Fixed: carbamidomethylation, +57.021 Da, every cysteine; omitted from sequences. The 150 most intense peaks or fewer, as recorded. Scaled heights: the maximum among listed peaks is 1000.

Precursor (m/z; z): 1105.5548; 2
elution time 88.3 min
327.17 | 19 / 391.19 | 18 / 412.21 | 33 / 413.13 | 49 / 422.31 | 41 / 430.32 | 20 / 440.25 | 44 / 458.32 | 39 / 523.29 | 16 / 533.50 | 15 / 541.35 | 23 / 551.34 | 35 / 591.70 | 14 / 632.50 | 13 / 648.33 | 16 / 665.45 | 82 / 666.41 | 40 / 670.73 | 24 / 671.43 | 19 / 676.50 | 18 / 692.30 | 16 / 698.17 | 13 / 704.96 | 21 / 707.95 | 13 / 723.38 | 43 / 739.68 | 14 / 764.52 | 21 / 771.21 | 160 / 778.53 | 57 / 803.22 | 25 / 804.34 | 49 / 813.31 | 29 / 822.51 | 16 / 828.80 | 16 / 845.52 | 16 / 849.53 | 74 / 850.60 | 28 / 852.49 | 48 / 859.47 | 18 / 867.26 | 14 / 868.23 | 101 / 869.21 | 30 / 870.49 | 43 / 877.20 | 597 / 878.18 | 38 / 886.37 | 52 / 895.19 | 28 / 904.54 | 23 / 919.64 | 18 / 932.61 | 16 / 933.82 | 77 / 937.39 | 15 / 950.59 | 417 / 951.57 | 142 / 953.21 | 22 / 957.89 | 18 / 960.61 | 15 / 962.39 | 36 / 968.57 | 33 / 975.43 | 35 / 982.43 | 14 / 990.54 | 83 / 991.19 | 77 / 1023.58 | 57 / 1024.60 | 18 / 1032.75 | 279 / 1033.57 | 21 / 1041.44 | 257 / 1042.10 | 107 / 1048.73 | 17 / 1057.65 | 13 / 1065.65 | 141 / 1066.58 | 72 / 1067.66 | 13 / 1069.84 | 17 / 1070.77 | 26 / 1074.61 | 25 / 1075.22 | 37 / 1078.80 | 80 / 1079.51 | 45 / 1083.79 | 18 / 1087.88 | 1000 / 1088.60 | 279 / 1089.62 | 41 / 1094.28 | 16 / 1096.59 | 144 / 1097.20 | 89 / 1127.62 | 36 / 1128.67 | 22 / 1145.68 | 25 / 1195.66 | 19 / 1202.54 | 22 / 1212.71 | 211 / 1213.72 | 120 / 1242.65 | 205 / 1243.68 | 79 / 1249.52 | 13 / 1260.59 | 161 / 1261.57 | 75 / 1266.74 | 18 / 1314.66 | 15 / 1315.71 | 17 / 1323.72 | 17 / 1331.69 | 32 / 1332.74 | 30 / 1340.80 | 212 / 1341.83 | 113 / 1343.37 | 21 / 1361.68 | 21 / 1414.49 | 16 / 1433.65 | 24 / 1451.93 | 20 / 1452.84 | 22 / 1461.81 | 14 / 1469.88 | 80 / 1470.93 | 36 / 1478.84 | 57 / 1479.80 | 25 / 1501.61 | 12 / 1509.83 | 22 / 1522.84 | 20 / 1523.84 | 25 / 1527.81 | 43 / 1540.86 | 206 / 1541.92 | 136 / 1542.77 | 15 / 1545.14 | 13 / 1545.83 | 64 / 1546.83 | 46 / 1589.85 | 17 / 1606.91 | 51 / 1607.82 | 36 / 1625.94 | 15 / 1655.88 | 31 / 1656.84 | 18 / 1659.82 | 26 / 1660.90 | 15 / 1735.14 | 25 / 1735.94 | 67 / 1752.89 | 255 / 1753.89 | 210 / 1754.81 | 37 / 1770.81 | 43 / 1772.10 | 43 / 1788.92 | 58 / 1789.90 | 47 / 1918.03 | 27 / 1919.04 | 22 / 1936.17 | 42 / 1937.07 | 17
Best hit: ETGGLPDAEKFDTAINEFKK - 0.99
Modifications: none
Molecular formula: C98H152N24O34
Precursor mass error: +2.2 ppm
Backbone bonds with an ion: 15 of 19
Organism: Staphylococcus aureus
Observed mass: 2209.095 Da
Marked peaks: 422.31 = y3, 430.32 = a5, 440.25 = b5-H2O, 458.32 = b5, 551.34 = y4, 665.45 = y5, 666.41 = y5 M+1, 723.38 = b8-H2O, 771.21 = y13(2+), 778.53 = y6, 849.53 = y7, 850.60 = y7 M+1, 852.49 = b9-H2O, 868.23 = y15-H2O(2+), 870.49 = b9, 877.20 = y15(2+), 950.59 = y8, 951.57 = y8 M+1, 990.54 = y18(2+), 1041.44 = y19(2+), 1065.65 = y9, 1066.58 = y9 M+1, 1096.59 = precursor-H2O(2+), 1127.62 = b11-H2O, 1145.68 = b11, 1212.71 = y10, 1213.72 = y10 M+1, 1242.65 = b12-H2O, 1260.59 = b12, 1261.57 = b12 M+1, 1340.80 = y11, 1341.83 = y11 M+1, 1361.68 = b13, 1452.84 = y12-NH3, 1469.88 = y12, 1470.93 = y12 M+1, 1523.84 = y13-NH3, 1527.81 = b15-H2O, 1540.86 = y13, 1541.92 = y13 M+1, 1545.83 = b15, 1546.83 = b15 M+1, 1655.88 = y14, 1656.84 = y14 M+1, 1659.82 = b16, 1660.90 = b16 M+1, 1735.94 = y15-NH3, 1752.89 = y15, 1753.89 = y15 M+1, 1770.81 = b17-H2O, 1788.92 = b17, 1789.90 = b17 M+1, 1918.03 = b18-H2O

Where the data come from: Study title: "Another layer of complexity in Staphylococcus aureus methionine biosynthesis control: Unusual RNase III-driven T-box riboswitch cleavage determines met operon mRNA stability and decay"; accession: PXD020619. Organism of origin: Staphylococcus aureus subsp. aureus str. Newman. Recorded for this sample: strain: Newman; material: cells; medium: chemically defined medium without methionine; treatment: methionine addition after methionine deprivation; dose: 10 mM methionine; time: 240 min after methionine addition; method: Orbitrap Elite, label-free. Protease used: trypsin. Fragmentation used: CID. Low-resolution MS/MS; allow 0.5 m/z on fragment masses.